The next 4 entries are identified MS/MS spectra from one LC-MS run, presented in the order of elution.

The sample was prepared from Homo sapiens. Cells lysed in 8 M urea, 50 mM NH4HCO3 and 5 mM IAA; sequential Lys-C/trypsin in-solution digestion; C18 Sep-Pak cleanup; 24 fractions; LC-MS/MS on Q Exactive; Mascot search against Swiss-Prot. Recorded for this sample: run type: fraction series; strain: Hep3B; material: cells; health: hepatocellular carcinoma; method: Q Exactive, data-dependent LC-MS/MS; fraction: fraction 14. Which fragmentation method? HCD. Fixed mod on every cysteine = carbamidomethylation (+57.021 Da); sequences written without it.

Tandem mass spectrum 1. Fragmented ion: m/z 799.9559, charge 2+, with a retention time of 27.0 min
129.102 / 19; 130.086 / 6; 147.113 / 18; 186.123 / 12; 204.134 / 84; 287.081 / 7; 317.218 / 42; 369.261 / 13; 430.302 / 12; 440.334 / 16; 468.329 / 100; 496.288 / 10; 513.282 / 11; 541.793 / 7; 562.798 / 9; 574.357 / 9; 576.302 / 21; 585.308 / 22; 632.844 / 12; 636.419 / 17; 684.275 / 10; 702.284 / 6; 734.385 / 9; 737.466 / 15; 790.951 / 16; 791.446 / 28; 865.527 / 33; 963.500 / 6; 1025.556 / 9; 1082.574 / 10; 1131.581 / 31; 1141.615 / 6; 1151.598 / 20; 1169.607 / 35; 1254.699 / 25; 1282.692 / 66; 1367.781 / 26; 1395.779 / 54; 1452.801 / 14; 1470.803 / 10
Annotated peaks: 147.113: y(1) +K, 204.134: y(2) +G, 317.218: y(3) +I, 430.302: y(4) +L, 574.357: y(6) +GS, 734.385: y(7) +C, 963.500: y(9) +TQ, 1131.581: y(11) +PA, 369.261: b(3) +RLV, 468.329: b(4) +V, 636.419: b(6) +PA, 737.466: b(7) +T, 865.527: b(8) +Q, 1025.556: b(9) +C, 513.282: b(9)++, 1082.574: b(10) +G, 541.793: b(10)++, 1169.607: b(11) +S, 585.308: b(11)++, 1282.692: b(12) +L, 1395.779: b(13) +I, 1452.801: b(14) +G, 129.102: y(1)-H2O, 130.086: y(1)-NH3, 186.123: y(2)-H2O, 1151.598: b(11)-H2O, 576.302: b(11)-H2O++, 632.844: b(12)-H2O++, 440.334: a(4), 1141.615: a(11), 1254.699: a(12), 1367.781: a(13), 790.951: p-H2O++, 791.446: p-NH3++
Peptide candidates:
1. RLVVPATQCGSLIGK (0.99)
Theoretical neutral mass: 1597.8974 Da

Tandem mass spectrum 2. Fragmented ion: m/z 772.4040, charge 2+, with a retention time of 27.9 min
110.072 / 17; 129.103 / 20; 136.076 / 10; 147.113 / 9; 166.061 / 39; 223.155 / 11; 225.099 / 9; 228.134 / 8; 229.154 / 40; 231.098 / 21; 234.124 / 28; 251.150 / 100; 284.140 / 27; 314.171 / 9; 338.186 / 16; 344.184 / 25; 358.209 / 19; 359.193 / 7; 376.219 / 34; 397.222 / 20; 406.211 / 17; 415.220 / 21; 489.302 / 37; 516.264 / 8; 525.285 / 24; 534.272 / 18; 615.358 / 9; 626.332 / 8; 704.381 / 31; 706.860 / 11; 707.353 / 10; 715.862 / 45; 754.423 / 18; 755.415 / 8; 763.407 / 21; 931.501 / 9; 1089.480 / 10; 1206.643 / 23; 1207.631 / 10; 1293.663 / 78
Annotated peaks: 147.113: y(1) +K, 406.211: y(3) +CV, 534.272: y(4) +Q, 704.381: y(6) +GI, 931.501: y(8) +NL, 1206.643: y(10) +FQ, 1293.663: y(11) +S, 715.862: y(12)++ +H, 251.150: b(2) +IH, 338.186: b(3) +S, 129.103: y(1)-H2O, 229.154: y(2)-NH3, 516.264: y(4)-H2O, 344.184: y(6)-NH3++, 706.860: y(12)-H2O++, 707.353: y(12)-NH3++, 223.155: a(2), 763.407: p-H2O++, 225.099: HS internal, 228.134: NL internal, 110.072: immonium H
Peptide candidates:
1. IHSFQNLGIQCVK (0.99)
Theoretical neutral mass: 1542.7977 Da

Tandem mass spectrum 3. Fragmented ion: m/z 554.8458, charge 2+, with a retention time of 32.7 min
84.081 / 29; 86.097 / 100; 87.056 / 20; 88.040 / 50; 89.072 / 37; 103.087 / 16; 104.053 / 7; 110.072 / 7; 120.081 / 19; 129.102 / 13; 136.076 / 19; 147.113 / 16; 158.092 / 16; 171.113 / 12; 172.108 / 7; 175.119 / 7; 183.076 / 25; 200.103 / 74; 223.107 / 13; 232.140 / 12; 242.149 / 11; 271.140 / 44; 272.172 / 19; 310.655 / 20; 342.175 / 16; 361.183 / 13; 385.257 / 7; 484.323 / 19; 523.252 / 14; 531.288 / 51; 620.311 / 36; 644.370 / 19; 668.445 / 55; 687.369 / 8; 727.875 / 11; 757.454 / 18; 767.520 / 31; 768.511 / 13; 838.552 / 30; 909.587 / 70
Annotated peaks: 175.119: y(1) +R, 272.172: y(2) +P, 385.257: y(3) +L, 484.323: y(4) +V, 668.445: y(6) +LA, 767.520: y(7) +V, 838.552: y(8) +A, 909.587: y(9) +A, 200.103: b(2) +AQ, 271.140: b(3) +A, 342.175: b(4) +A, 158.092: y(1)-NH3, 183.076: b(2)-NH3, 172.108: a(2), 171.113: AV internal, 242.149: AAV internal, 86.097: immonium L/I
Peptide candidates:
1. AQAAVLAVLPR (0.99)
Theoretical neutral mass: 1107.6764 Da

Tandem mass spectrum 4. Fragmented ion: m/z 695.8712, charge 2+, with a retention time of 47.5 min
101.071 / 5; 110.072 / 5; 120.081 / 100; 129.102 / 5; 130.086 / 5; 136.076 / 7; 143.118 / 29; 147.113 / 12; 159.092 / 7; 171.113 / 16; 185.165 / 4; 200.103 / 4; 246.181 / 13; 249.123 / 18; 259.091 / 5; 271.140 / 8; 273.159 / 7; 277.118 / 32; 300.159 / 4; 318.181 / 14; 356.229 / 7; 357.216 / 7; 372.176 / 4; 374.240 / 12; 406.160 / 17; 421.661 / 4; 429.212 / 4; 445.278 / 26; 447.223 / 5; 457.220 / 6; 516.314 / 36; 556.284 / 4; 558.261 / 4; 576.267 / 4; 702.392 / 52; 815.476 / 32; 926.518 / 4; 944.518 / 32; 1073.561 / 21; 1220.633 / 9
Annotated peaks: 147.113: y(1) +K, 246.181: y(2) +V, 374.240: y(3) +Q, 445.278: y(4) +A, 516.314: y(5) +A, 702.392: y(6) +W, 815.476: y(7) +L, 944.518: y(8) +E, 1073.561: y(9) +E, 1220.633: y(10) +F, 171.113: b(2) +GL, 318.181: b(3) +F, 447.223: b(4) +E, 576.267: b(5) +E, 129.102: y(1)-H2O, 130.086: y(1)-NH3, 356.229: y(3)-H2O, 357.216: y(3)-NH3, 429.212: b(4)-H2O, 558.261: b(5)-H2O, 143.118: a(2), 200.103: AQ internal, 249.123: FE-CO internal, 259.091: EE internal, 271.140: AAQ internal, 277.118: FE internal, 372.176: EEL internal, 406.160: FEE internal, 457.220: WAAQ internal, 101.071: immonium Q, 120.081: immonium F, 159.092: immonium W
Peptide candidates:
1. GLFEELWAAQVK (0.99)
Theoretical neutral mass: 1389.7293 Da